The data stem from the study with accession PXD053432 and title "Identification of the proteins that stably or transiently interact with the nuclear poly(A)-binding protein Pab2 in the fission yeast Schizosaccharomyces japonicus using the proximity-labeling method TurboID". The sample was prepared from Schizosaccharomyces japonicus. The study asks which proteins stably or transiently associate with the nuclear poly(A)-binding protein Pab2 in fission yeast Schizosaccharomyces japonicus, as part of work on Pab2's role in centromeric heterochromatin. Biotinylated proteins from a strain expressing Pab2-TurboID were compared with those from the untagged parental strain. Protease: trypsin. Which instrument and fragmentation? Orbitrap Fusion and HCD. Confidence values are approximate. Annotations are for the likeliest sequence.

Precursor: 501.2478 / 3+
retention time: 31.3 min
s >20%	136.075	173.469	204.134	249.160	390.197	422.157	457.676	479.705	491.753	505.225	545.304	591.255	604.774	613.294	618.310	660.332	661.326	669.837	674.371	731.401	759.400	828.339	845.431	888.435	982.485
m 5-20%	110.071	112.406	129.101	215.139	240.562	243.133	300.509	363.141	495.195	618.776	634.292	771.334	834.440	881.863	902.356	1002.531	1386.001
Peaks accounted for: 204.13 [y2], 390.20 [y4], 505.23 [y5], 618.31 [y6], 731.40 [y7], 845.43 [y8], 982.49 [y9], 491.75 [y9²⁺], 613.29 [y11²⁺], 669.84 [y12²⁺], 771.33 [b6], 129.10 [y1-H2O], 604.77 [y11-NH3²⁺], 661.33 [y12-NH3²⁺], 249.16 [a2], 495.20 [NEHN internal], 110.07 [H immonium], 136.08 [Y immonium]
Hits:
* YLNEHNILDGEGK, 99%
PTMs: none; Elemental formula: C65H100N18O23; Calculated mass: 1500.7209 Da; Precursor error: +0.5 ppm; Matched intensity: 53%; Organism: Schizosaccharomyces japonicus